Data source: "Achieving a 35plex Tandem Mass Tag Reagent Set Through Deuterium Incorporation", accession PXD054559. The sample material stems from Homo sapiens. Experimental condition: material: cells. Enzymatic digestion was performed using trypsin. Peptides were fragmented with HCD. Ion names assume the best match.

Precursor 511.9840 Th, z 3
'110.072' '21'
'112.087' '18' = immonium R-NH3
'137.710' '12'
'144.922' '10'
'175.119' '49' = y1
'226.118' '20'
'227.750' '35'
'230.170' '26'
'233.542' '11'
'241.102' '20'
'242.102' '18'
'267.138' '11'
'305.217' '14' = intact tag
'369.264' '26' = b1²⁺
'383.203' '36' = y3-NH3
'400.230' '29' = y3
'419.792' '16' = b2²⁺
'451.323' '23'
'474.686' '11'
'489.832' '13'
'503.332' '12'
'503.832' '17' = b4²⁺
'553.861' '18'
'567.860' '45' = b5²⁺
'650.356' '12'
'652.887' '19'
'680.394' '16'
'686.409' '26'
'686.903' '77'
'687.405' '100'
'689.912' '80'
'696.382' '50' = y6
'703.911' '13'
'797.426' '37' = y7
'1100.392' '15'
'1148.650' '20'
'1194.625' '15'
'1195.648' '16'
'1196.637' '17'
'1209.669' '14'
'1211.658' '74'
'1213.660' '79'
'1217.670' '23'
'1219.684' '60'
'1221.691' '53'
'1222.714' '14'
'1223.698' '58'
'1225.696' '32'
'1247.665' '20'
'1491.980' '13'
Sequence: (tmtpro)-K(tmtpro)TPAQPQR
Match confidence: 0.95
Calculated monoisotopic mass: 1532.9284 Da
Mass error: +1.1 ppm
Intensity explained: 23%
Protein's organism: Homo sapiens
Measured neutral mass: 1532.930 Da
Order not shown by the fragments: P3-A4, P6-Q7